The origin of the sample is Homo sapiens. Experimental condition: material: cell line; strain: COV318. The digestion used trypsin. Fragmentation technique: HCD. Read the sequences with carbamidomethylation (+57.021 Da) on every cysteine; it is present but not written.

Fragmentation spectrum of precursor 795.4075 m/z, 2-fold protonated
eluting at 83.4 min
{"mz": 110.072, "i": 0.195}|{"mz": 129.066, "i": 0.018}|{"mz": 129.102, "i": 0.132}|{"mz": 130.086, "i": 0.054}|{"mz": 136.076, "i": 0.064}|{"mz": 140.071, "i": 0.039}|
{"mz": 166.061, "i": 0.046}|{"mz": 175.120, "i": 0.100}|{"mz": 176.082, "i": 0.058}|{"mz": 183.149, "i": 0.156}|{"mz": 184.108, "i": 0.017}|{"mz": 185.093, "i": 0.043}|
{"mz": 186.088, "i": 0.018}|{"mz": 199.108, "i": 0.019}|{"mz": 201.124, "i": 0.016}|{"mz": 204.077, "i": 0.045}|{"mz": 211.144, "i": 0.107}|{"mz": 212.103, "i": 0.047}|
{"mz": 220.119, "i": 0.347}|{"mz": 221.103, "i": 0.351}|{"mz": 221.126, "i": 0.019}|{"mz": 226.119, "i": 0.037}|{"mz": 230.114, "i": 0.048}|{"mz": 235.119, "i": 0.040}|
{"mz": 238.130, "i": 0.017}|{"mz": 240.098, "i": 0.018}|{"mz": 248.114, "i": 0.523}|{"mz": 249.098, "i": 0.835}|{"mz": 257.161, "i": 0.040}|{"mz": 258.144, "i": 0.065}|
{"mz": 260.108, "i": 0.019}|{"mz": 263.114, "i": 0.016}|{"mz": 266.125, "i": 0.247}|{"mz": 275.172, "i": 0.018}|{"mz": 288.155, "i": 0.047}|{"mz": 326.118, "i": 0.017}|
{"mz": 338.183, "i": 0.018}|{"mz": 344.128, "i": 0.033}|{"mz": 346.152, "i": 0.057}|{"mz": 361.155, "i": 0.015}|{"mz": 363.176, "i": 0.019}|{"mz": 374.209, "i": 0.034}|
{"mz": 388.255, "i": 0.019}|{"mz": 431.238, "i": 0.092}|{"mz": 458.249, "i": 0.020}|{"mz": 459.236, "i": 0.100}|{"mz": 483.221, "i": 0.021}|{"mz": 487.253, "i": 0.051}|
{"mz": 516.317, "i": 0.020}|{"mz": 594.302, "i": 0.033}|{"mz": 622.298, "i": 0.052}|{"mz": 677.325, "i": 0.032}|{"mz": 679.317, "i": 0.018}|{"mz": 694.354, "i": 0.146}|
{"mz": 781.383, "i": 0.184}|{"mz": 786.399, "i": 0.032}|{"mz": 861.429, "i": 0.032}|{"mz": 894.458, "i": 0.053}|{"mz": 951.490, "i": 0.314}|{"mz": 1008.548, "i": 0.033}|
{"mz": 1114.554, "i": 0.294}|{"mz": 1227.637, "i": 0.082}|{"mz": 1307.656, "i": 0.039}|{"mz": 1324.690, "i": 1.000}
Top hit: QHPLYGLSPGTTYR (prob. 0.99)
Theoretical neutral mass: 1588.7998 Da
Precursor mass error: +0.4 ppm
Matched intensity: 72%
Protein: Leucine-rich repeat neuronal protein 4 (LRRN4, Q8WUT4)
Location: 635-648
Species: Homo sapiens
Assigned peaks:
{"mz": 110.072, "i": 0.195} (imm. H)|{"mz": 129.066, "i": 0.018} (?)|{"mz": 129.102, "i": 0.132} (?)|{"mz": 130.086, "i": 0.054} (?)|{"mz": 136.076, "i": 0.064} (imm. Y)|{"mz": 140.071, "i": 0.039} (?)|
{"mz": 166.061, "i": 0.046} (?)|{"mz": 175.120, "i": 0.100} (y1)|{"mz": 176.082, "i": 0.058} (?)|{"mz": 183.149, "i": 0.156} (PL-CO internal)|{"mz": 184.108, "i": 0.017} (?)|{"mz": 185.093, "i": 0.043} (SP internal)|
{"mz": 186.088, "i": 0.018} (?)|{"mz": 199.108, "i": 0.019} (?)|{"mz": 201.124, "i": 0.016} (LS internal)|{"mz": 204.077, "i": 0.045} (?)|{"mz": 211.144, "i": 0.107} (PL internal)|{"mz": 212.103, "i": 0.047} (?)|
{"mz": 220.119, "i": 0.347} (?)|{"mz": 221.103, "i": 0.351} (?)|{"mz": 221.126, "i": 0.019} (?)|{"mz": 226.119, "i": 0.037} (?)|{"mz": 230.114, "i": 0.048} (?)|{"mz": 235.119, "i": 0.040} (HP internal)|
{"mz": 238.130, "i": 0.017} (a2)|{"mz": 240.098, "i": 0.018} (?)|{"mz": 248.114, "i": 0.523} (b2-H2O)|{"mz": 249.098, "i": 0.835} (b2-NH3)|{"mz": 257.161, "i": 0.040} (?)|{"mz": 258.144, "i": 0.065} (GLS internal)|
{"mz": 260.108, "i": 0.019} (?)|{"mz": 263.114, "i": 0.016} (?)|{"mz": 266.125, "i": 0.247} (b2)|{"mz": 275.172, "i": 0.018} (?)|{"mz": 288.155, "i": 0.047} (?)|{"mz": 326.118, "i": 0.017} (?)|
{"mz": 338.183, "i": 0.018} (y2)|{"mz": 344.128, "i": 0.033} (?)|{"mz": 346.152, "i": 0.057} (b3-NH3)|{"mz": 361.155, "i": 0.015} (?)|{"mz": 363.176, "i": 0.019} (b3)|{"mz": 374.209, "i": 0.034} (PLY internal)|
{"mz": 388.255, "i": 0.019} (?)|{"mz": 431.238, "i": 0.092} (?)|{"mz": 458.249, "i": 0.020} (b4-H2O)|{"mz": 459.236, "i": 0.100} (b4-NH3)|{"mz": 483.221, "i": 0.021} (?)|{"mz": 487.253, "i": 0.051} (?)|
{"mz": 516.317, "i": 0.020} (?)|{"mz": 594.302, "i": 0.033} (?)|{"mz": 622.298, "i": 0.052} (b5-NH3)|{"mz": 677.325, "i": 0.032} (y6-NH3)|{"mz": 679.317, "i": 0.018} (b6-NH3)|{"mz": 694.354, "i": 0.146} (y6)|
{"mz": 781.383, "i": 0.184} (y7)|{"mz": 786.399, "i": 0.032} (p-H2O(2+))|{"mz": 861.429, "i": 0.032} (?)|{"mz": 894.458, "i": 0.053} (?)|{"mz": 951.490, "i": 0.314} (y9)|{"mz": 1008.548, "i": 0.033} (?)|
{"mz": 1114.554, "i": 0.294} (y10)|{"mz": 1227.637, "i": 0.082} (y11)|{"mz": 1307.656, "i": 0.039} (y12-NH3)|{"mz": 1324.690, "i": 1.000} (y12)